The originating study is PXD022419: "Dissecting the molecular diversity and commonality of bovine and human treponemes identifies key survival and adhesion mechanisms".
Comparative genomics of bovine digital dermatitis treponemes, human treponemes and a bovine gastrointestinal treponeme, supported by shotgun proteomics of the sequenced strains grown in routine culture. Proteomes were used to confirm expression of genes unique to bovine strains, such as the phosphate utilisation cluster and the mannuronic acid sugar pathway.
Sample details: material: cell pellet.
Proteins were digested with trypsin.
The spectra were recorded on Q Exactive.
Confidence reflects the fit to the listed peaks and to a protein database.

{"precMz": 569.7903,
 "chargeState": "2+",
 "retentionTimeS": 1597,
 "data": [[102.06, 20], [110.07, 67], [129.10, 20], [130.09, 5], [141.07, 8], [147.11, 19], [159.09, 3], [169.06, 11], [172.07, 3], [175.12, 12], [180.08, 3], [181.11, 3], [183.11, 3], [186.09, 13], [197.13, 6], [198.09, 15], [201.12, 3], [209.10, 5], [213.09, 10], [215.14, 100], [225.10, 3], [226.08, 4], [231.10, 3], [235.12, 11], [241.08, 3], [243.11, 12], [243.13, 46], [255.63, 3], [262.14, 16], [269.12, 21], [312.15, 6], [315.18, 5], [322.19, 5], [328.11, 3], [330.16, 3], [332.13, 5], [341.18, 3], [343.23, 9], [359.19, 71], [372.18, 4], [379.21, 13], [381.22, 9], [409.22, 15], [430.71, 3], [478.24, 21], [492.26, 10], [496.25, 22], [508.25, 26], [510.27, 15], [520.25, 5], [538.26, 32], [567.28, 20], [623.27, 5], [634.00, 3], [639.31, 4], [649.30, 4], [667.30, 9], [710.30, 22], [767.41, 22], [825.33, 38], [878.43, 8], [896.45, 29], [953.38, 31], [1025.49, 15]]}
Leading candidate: LEESLAHPDK (0.99)
PTMs: none | Theoretical neutral mass: 1137.5666 Da | Bond coverage: 8 of 9 | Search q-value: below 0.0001 | Source protein: Tetratricopeptide repeat-like domain-containing protein (HMPREF9195_00139, A0AA87NU22) | Protein positions: 183-192
Peak annotations: [(102.06, "imm(E)"), (110.07, "imm(H)"), (129.10, "y1-H2O"), (130.09, "y1-NH3"), (147.11, "y1"), (181.11, "int. AH-CO"), (183.11, "int. SL-H2O"), (201.12, "int. SL"), (209.10, "int. AH"), (213.09, "int. PD"), (215.14, "a2"), (235.12, "int. HP"), (243.13, "b2"), (262.14, "y2"), (312.15, "int. ESL-H2O"), (330.16, "int. ESL"), (341.18, "y3-H2O"), (359.19, "y3"), (372.18, "b3"), (409.22, "int. SLAH"), (478.24, "y4-H2O"), (496.25, "y4"), (567.28, "y5"), (767.41, "y7"), (878.43, "y8-H2O"), (896.45, "y8"), (1025.49, "y9")]
Likely interfering peptide: ANGADSDEGFR [z=2] - y1 175.12, b2 186.09, b3 243.11, y2 322.19, y3 379.21, y4 508.25, y6 710.30, y7 825.33